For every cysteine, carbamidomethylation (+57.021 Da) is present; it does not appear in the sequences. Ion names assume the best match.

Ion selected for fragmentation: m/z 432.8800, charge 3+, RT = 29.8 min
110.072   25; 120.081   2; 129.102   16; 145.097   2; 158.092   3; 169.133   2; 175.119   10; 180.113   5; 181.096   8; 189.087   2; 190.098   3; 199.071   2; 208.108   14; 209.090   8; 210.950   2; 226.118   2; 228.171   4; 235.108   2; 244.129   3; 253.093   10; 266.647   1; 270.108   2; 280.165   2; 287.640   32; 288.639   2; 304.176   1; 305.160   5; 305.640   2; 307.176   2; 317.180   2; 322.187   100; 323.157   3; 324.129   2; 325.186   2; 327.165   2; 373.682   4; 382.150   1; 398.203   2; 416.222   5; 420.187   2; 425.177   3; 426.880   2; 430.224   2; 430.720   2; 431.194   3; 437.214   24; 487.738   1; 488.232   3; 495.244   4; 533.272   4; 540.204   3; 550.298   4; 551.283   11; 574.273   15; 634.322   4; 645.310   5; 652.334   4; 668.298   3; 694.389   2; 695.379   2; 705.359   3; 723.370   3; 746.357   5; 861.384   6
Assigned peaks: 175.12 = y1, 322.19 = y2, 437.21 = y3, 574.27 = y4, 287.64 = y4++, 645.31 = y5, 323.16 = y5++, 746.36 = y6, 373.68 = y6++, 861.38 = y7, 431.19 = y7++, 495.24 = y8++, 209.09 = b2, 551.28 = b5, 652.33 = b6, 723.37 = b7, 430.72 = b8++, 488.23 = b9++, 158.09 = y1-NH3, 304.18 = y2-H2O, 305.16 = y2-NH3, 420.19 = y3-NH3, 533.27 = b5-H2O, 634.32 = b6-H2O, 705.36 = b7-H2O, 181.10 = a2, 280.17 = a3, 426.88 = p-H2O+++, 228.17 = internal VK, 244.13 = internal KD, 253.09 = internal HD, 324.13 = internal AHD, 425.18 = internal DTAH, 110.07 = Imm-H, 120.08 = Imm-F
Proposed sequence: [Gln->pyro-Glu]-QPVKDTAHDFR (99%)
Mods: cyclisation to pyroglutamate on the N-terminus | Formula: C57H85N17O18 | Precursor mass error: -5.9 ppm | Intensity explained: 78% | Backbone bonds with an ion: 9 of 10 | Protein's organism: Homo sapiens | Order not fixed by the main ion series: Q1-P2

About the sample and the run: Sample source (organism): Homo sapiens. Method used for fragmentation: HCD.